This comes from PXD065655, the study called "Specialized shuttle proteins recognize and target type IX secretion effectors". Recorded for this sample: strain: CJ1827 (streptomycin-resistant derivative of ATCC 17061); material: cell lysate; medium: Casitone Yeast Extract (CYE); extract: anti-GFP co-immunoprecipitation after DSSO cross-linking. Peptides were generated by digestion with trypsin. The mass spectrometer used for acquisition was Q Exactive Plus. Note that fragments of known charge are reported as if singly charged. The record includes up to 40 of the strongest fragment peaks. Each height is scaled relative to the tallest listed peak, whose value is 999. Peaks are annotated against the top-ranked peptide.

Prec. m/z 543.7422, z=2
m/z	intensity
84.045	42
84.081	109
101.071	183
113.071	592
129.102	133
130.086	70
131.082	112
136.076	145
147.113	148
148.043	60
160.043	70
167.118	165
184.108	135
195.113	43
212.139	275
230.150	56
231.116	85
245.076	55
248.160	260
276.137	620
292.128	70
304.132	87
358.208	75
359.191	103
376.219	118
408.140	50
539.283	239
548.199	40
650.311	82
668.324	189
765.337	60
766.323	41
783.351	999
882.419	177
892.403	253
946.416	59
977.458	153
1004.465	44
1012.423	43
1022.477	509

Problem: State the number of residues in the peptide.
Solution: The peptide has 8 residues.

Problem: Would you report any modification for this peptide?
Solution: Yes, this peptide has carbamidomethylation on the N-terminus and oxidation on M1.

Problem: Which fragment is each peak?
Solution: y1 +K 147.11, y2 +T 248.16, y3 +Q 376.22, y4 +Y 539.28, y5 +E 668.32, y6 +D 783.35, y7 +V 882.42, b2 +[+57.0215]-M[+15.9949]V 304.13, b4 +DE 548.20, y1-18 129.10, y1-17 130.09, y2-18 230.15, y3-18 358.21, y3-17 359.19, y5-18 650.31, y6-18 765.34, y6-17 766.32, a2 276.14, int DE 245.08, int YQ 292.13, int DEY 408.14, imm(E-18) 84.05, imm(K-17) 84.08, imm(Q) 101.07, imm(Y) 136.08

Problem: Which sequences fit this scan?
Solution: [+57.0215]-M[+15.9949]VDEYQTK
How sure: 90%